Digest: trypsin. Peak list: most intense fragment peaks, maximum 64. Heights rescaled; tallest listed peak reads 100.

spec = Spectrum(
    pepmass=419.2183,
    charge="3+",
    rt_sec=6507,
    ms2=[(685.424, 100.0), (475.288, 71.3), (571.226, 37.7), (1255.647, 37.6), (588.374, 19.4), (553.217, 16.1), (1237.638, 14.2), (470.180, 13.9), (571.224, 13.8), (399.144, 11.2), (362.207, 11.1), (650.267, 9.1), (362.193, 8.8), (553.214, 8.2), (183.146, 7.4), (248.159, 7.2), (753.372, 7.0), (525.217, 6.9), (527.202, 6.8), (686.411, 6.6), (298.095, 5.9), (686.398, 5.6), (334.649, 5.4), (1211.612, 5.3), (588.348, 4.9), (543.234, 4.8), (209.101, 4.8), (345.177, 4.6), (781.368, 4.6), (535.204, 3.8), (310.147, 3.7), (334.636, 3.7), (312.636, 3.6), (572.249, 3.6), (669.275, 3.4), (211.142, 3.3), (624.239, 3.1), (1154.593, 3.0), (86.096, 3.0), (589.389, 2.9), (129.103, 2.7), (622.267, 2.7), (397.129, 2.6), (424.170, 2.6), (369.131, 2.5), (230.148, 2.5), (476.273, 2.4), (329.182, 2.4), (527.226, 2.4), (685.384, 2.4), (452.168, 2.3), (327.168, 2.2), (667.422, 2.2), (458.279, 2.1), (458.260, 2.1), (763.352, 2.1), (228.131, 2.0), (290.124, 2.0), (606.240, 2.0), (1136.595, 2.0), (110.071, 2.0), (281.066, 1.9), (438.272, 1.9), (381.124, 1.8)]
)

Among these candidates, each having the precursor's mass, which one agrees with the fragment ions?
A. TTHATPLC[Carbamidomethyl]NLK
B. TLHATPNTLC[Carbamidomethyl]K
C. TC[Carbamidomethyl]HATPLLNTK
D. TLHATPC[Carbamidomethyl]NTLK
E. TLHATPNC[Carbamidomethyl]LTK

Option C, TC[Carbamidomethyl]HATPLLNTK.

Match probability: 0.85
Other contenders: AC[Carbamidomethyl]HTTPLLNTK (0.15)
What each peak is, assuming the first: 248.159 -> y2 | 362.207 -> y3 | 475.288 -> y4 | 588.374 -> y5 | 685.424 -> y6 | 1154.593 -> y10 | 399.144 -> b3 | 470.180 -> b4 | 571.226 -> b5 | 334.649 -> b6++ | 781.368 -> b7 | 129.103 -> y1-H2O | 230.148 -> y2-H2O | 345.177 -> y3-NH3 | 458.260 -> y4-NH3 | 667.422 -> y6-H2O | 1136.595 -> y10-H2O | 381.124 -> b3-H2O | 452.168 -> b4-H2O | 553.217 -> b5-H2O | 650.267 -> b6-H2O | 763.352 -> b7-H2O | 543.234 -> a5 | 753.372 -> a7 | 1255.647 -> precursor | 183.146 -> internal PL-CO | 209.101 -> internal HA | 211.142 -> internal PL | 228.131 -> internal LN | 298.095 -> internal C[Carbamidomethyl]H | 310.147 -> internal HAT | 329.182 -> internal LNT | 369.131 -> internal C[Carbamidomethyl]HA | 438.272 -> internal PLLN | 86.096 -> L/I immonium | 110.071 -> H immonium